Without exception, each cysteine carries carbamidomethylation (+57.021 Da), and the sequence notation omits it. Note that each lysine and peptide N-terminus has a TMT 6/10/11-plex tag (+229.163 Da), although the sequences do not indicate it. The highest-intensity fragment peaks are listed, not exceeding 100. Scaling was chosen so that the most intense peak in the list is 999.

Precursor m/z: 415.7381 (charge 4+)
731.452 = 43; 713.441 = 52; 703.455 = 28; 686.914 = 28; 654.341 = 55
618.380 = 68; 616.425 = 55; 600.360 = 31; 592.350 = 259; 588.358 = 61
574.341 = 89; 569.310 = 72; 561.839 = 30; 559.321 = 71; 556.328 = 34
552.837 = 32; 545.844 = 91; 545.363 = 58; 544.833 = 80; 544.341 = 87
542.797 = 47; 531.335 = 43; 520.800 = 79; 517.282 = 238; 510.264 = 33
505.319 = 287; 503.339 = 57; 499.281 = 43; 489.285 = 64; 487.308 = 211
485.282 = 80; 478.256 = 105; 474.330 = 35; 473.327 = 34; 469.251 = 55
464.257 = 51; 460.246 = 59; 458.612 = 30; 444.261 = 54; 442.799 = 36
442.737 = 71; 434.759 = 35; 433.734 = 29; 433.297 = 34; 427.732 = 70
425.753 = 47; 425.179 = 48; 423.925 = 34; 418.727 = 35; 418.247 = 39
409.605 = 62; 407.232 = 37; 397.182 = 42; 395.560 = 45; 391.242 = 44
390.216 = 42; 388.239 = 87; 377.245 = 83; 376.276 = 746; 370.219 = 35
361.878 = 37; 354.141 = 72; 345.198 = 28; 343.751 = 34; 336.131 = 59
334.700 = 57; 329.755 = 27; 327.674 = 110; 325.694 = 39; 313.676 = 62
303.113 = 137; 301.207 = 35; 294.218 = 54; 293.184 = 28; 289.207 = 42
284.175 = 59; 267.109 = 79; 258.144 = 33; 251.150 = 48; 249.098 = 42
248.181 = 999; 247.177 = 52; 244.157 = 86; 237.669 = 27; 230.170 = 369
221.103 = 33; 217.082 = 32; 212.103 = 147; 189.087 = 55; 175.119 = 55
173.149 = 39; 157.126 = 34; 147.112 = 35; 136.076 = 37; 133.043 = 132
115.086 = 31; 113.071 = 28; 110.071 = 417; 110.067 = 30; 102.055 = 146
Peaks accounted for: 376.276 -> y1 +K, 505.319 -> y2 +E, 592.350 -> y3 +S, 301.207 -> b1 +A, 388.239 -> b2 +S, 517.282 -> b3 +E, 654.341 -> b4 +H, 327.674 -> b4²⁺, 427.732 -> b6²⁺ +LS, 478.256 -> b7²⁺ +T, 487.308 -> y2-H2O, 244.157 -> y2-H2O²⁺, 574.341 -> y3-H2O, 418.727 -> b6-H2O²⁺, 469.251 -> b7-H2O²⁺, 569.310 -> b9-H2O²⁺, 489.285 -> a3, 336.131 -> internal SEH-H2O, 354.141 -> internal SEH, 102.055 -> immonium E, 110.071 -> immonium H, 230.170 -> whole tag
Suggested sequence: ASEHLSTLSEK
Est. probability: 0.99
Could also be: nothing close
Matched intensity: 43% | From protein: Apolipoprotein A-I (APOA1, A0ABI7YH13) | Position in protein: 269-279 | Neutral mass: 1658.923 Da | Order not fixed by the main ion series: L5-S6

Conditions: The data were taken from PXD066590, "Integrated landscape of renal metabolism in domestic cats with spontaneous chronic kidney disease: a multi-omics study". Sampled organism(s): Felis catus. Protease: trypsin. Data acquired on Orbitrap Fusion Lumos.